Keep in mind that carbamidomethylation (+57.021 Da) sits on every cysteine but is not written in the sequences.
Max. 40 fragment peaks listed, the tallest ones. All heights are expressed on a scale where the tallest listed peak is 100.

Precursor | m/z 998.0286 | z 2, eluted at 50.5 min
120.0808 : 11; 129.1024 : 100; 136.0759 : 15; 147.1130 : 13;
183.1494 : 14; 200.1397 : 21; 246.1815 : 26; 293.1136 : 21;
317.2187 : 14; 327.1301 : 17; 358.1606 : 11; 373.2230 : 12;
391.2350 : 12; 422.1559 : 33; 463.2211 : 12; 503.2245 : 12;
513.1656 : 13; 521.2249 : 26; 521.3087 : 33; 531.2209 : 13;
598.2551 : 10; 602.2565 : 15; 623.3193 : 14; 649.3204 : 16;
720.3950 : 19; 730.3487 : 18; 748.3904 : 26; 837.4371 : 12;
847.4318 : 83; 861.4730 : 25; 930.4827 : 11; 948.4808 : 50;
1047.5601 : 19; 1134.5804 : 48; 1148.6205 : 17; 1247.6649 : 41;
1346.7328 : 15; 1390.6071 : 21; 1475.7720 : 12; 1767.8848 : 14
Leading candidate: KVYEEVLSVTPNDGFAKV (high)
Modified residues: none
Monoisotopic mass: 1994.0361 Da
Mass error: +3.3 ppm
Cleavages seen: 11 of 17
Protein match: Aspartyl/asparaginyl beta-hydroxylase (ASPH, Q12797)
Position in protein: 475-492
Taxon: Homo sapiens
Precursor neutral mass: 1994.043 Da
Peak assignments:
120.0808 : 11 [Imm-F]; 129.1024 : 100 [?]; 136.0759 : 15 [Imm-Y]; 147.1130 : 13 [?];
183.1494 : 14 [?]; 200.1397 : 21 [internal-AK]; 246.1815 : 26 [y2]; 293.1136 : 21 [internal-YE];
317.2187 : 14 [y3]; 327.1301 : 17 [internal-PND]; 358.1606 : 11 [internal-EEV]; 373.2230 : 12 [b3-18];
391.2350 : 12 [b3]; 422.1559 : 33 [internal-YEE]; 463.2211 : 12 [?]; 503.2245 : 12 [?];
513.1656 : 13 [?]; 521.2249 : 26 [internal-VYEE]; 521.3087 : 33 [y5]; 531.2209 : 13 [internal-PNDGF];
598.2551 : 10 [?]; 602.2565 : 15 [internal-PNDGFA]; 623.3193 : 14 [?]; 649.3204 : 16 [b5];
720.3950 : 19 [a6]; 730.3487 : 18 [?]; 748.3904 : 26 [b6]; 837.4371 : 12 [?];
847.4318 : 83 [y8]; 861.4730 : 25 [b7]; 930.4827 : 11 [?]; 948.4808 : 50 [y9];
1047.5601 : 19 [?]; 1134.5804 : 48 [y11]; 1148.6205 : 17 [b10]; 1247.6649 : 41 [y12];
1346.7328 : 15 [y13]; 1390.6071 : 21 [?]; 1475.7720 : 12 [y14]; 1767.8848 : 14 [y16]

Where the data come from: organism=Homo sapiens. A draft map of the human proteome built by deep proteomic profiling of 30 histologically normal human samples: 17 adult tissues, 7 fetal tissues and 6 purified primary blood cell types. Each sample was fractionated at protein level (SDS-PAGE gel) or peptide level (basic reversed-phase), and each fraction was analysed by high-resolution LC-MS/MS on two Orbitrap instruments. Sample details: clinical group: histologically normal; time: fetal; material: liver; extract: basic reversed-phase peptide fractionation; method: basic reversed-phase fractionation, LTQ Orbitrap Elite; fraction: 14. Fragmentation method: HCD.